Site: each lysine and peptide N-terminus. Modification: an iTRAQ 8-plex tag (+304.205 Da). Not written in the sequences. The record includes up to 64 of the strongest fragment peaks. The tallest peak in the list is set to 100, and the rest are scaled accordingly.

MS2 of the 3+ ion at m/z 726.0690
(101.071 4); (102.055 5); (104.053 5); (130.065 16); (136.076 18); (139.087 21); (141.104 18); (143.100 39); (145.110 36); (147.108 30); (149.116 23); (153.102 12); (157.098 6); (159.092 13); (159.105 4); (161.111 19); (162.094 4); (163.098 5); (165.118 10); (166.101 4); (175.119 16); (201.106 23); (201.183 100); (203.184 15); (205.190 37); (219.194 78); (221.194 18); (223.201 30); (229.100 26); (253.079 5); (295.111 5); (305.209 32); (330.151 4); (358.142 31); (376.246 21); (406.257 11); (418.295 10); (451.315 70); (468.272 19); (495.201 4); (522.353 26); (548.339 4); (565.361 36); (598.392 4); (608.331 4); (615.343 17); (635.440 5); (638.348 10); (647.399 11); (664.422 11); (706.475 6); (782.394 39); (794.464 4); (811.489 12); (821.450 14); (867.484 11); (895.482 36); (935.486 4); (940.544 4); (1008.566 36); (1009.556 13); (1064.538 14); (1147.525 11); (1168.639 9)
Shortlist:
1. AFDSGILPMEFVNK - 99%
Elemental formula: C86[13C]14H158N22[15N]2O27S
Calculated mass: 2175.1859 Da
Error: -0.4 ppm
Bonds covered: 10 of 13
Protein match: ATP-citrate synthase (A0A3Q1GYE6)
Protein positions: 915-928
Taxon: Acanthochromis polyacanthus
Measured neutral mass: 2175.185 Da
Stretches of unproven order: F2-D3, S4-G5, P8-M9
Fragment ions: 102.055 is E immonium | 104.053 is M immonium | 358.142 is internal-PME | 376.246 is b1 | 406.257 is y4++ | 451.315 is y1 | 548.339 is y2-NH3 | 565.361 is y2 | 638.348 is b3 | 647.399 is y3-NH3 | 664.422 is y3 | 782.394 is b5 | 794.464 is y4-NH3 | 811.489 is y4 | 867.484 is a6 | 895.482 is b6 | 940.544 is y5 | 1008.566 is b7 | 1168.639 is y7

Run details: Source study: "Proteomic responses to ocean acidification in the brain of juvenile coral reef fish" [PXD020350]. Origin (species): Acanthochromis polyacanthus. Experimental condition: material: whole brain; time: juvenile, 5 weeks old; extract: protein, tryptic peptides, SCX fractionated; mixed channels: control and elevated CO2 (short-term, long-term, inter-generational) for sensitive and tolerant parental phenotypes. Proteins were proteolysed with trypsin. For these measurements the instrument was Q Exactive HF.